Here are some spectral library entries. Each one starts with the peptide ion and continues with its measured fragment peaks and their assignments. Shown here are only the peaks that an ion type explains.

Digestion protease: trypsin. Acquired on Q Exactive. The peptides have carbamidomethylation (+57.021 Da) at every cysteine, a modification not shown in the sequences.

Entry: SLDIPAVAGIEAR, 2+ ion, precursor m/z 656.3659
169.097|3.4 <int. PA>
173.128|20.2 <a(2)>
175.118|7.9 <y(1)>
201.122|27.1 <b(2)>
246.155|3.8 <y(2)>
268.164|2.3 <int. PAV>
316.149|66.0 <b(3)>
442.250|6.8 <y(9)^2+>
545.300|5.4 <y(5)>
616.340|8.4 <y(6)>
715.411|3.2 <y(7)>
786.443|4.9 <y(8)>
883.496|100.0 <y(9)>
1111.604|6.7 <y(11)>
Reliability: 0.99

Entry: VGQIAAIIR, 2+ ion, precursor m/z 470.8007
157.096|6.3 <b(2)>
175.118|13.8 <y(1)>
186.086|10.9 <int. GQ>
256.164|2.6 <int. IAA>
257.158|2.7 <a(3)>
271.174|2.9 <y(2)-NH3>
285.154|37.2 <b(3)>
288.201|7.7 <y(2)>
401.284|10.3 <y(3)>
543.358|100.0 <y(5)>
656.441|57.7 <y(6)>
784.499|7.4 <y(7)>
824.495|8.0 <y(8)-NH3>
841.520|36.2 <y(8)>
Reliability: 0.99

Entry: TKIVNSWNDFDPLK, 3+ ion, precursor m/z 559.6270
147.112|21.0 <y(1)>
159.090|80.1 <immonium W>
183.147|6.5 <int. PL-CO>
211.143|3.1 <int. PL>
230.148|25.4 <b(2)>
260.195|5.4 <y(2)>
343.232|10.9 <b(3)>
357.247|100.0 <y(3)>
442.299|14.4 <b(4)>
472.272|7.9 <y(4)>
619.340|24.8 <y(5)>
643.370|10.8 <b(6)>
734.365|32.9 <y(6)>
831.382|14.1 <y(7)-NH3>
848.407|61.6 <y(7)>
Reliability: 0.99